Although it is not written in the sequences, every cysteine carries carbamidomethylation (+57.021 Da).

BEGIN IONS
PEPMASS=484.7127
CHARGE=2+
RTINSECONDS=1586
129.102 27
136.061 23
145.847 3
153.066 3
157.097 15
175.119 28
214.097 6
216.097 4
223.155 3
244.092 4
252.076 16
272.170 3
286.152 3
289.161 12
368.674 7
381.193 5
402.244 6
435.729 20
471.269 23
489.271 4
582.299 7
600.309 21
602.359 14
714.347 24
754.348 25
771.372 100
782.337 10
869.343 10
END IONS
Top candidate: VGNES[Phospho]LNR
Confidence: 0.99
Molecular formula: C35H62N13O17P
Calculated mass: 967.4124 Da
Explained intensity: 64%
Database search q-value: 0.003
Order not shown by the fragments: N3-S5
Assignments:
- y7-H3PO4, 771.372
- y1, 175.119
- a2, 129.102
- y6-H3PO4, 714.347
- y4-H3PO4, 471.269
- y5-H3PO4, 600.309
- b2, 157.097
- y2, 289.161
- y7, 869.343
- y3, 402.244
- internal-NE, 244.092
- internal-NE-CO, 216.097

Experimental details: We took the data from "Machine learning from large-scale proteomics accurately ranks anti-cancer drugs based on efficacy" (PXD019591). Sample species: Homo sapiens. Recorded for this sample: material: cancer cell line. Digested with trypsin. Acquisition instrument: Q Exactive Plus.